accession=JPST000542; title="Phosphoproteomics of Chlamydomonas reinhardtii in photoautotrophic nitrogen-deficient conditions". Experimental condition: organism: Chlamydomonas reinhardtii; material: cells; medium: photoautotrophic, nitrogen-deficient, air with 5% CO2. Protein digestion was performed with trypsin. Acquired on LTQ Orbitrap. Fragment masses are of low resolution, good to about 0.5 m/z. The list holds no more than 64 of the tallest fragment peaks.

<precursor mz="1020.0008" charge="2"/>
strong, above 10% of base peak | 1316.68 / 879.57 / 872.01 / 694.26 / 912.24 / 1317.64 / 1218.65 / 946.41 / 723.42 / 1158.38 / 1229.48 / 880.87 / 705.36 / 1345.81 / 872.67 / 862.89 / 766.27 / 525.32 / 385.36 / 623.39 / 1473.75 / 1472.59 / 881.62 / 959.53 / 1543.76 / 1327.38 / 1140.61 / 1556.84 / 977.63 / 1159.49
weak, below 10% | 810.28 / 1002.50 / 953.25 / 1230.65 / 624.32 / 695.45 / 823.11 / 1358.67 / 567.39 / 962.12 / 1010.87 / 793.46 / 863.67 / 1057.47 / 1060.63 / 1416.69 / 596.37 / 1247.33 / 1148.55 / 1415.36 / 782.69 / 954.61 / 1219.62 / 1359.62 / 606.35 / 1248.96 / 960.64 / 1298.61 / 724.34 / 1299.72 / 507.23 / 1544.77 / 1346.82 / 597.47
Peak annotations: y3 +PLR at 385.36, y5 +GT(+79.97) at 623.39, y6 +A at 694.26, y7 +V at 793.46, y9 +PS at 977.63, y10 +T(+79.97) at 1158.38, y11 +A at 1229.48, y12 +S at 1316.68, y14 +GV at 1472.59, y15 +A at 1543.76, y17^2 +SI at 872.67, b6 at 567.39, b8 +GV at 723.42, b9 +S at 810.28, b14 at 1345.81, b15 +A at 1416.69, b16 +G at 1473.75, y5-H3PO4 at 525.32, y9-H3PO4 at 879.57, y9-H2O at 959.53, y10-H3PO4 at 1060.63, y10-H2O at 1140.61, y12-H3PO4 at 1218.65, y12-H2O at 1298.61, y18-H3PO4^2 at 872.01, y18-H2O^2 at 912.24, b8-H2O at 705.36, b13-H3PO4 at 1148.55, b17-H3PO4 at 1556.84, precursor-H2O^2 at 1010.87, b8 M+1 at 724.34, y12-H3PO4 M+1 at 1219.62, y11 M+1 at 1230.65, y12 M+1 at 1317.64, b14 M+1 at 1346.82, y15 M+1 at 1544.77
Candidate: VVPSIAGVSAT(+79.97)PSVAGT(+79.97)PLR
Posterior probability: 95%
Formula: C83H145N23O32P2
Theoretical neutral mass: 2037.9901 Da
Mass error: -1.5 ppm
Share of listed intensity explained: 72%
Backbone bonds with an ion: 12 of 19
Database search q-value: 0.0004